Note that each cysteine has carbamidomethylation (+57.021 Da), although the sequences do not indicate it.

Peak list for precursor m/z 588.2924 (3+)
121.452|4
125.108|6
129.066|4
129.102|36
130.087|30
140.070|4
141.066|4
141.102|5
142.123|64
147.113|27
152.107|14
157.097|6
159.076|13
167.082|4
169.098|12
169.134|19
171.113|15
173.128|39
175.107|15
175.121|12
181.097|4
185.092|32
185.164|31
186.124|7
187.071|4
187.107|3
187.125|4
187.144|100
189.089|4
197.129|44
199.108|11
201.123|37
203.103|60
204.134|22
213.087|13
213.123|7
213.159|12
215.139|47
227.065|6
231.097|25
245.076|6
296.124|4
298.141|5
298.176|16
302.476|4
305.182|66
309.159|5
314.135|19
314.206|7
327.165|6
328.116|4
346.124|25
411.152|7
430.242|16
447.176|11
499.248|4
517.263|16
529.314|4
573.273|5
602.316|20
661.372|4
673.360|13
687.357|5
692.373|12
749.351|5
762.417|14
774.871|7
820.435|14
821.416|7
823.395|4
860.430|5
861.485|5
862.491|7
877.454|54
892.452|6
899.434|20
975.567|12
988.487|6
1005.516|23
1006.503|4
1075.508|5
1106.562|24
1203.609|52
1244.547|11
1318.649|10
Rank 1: ITTEDPTQGFRPDTGK (99%)
Modified residues: none
Molecular formula: C75H119N21O28
Monoisotopic mass: 1761.8533 Da
Share of listed intensity explained: 67%
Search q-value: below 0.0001
Precursor neutral mass: 1761.855 Da
Fragment annotation: 129.102: y1-H2O, 130.087: y1-NH3, 141.066: int(TG-H2O), 147.113: y1, 159.076: int(TG), 171.113: int(PT-CO), 175.107: int(TT-CO), 181.097: int(PT-H2O), 185.092: int(DP-CO), 186.124: y2-H2O, 187.107: y2-NH3, 187.144: a2, 197.129: b2-H2O, 199.108: int(PT), 203.103: int(TT), 204.134: y2, 213.087: int(DP), 215.139: b2, 227.065: int(ED-H2O), 231.097: int(TE), 245.076: int(ED), 296.124: int(DPT-H2O), 298.176: b3-H2O, 305.182: y3, 309.159: int(PTQ-H2O), 314.135: int(DPT), 327.165: int(PTQ), 328.116: int(TED-H2O), 346.124: int(TED), 447.176: int(TTED), 499.248: y5-H2O, 517.263: y5, 602.316: y11^2+, 673.360: y6, 687.357: int(PTQGFR), 774.871: y14^2+, 820.435: y7, 860.430: y8-NH3, 877.454: y8, 988.487: y9-NH3, 1005.516: y9, 1106.562: y10, 1203.609: y11, 1318.649: y12

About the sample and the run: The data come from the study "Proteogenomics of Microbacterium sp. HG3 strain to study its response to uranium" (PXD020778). The sample is from Microbacterium sp. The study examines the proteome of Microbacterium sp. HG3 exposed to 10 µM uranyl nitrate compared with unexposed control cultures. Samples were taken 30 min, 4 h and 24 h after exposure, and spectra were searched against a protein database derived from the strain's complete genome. Experimental condition: strain: HG3. Proteins were digested with trypsin. Tandem mass spectra were obtained on Q Exactive HF.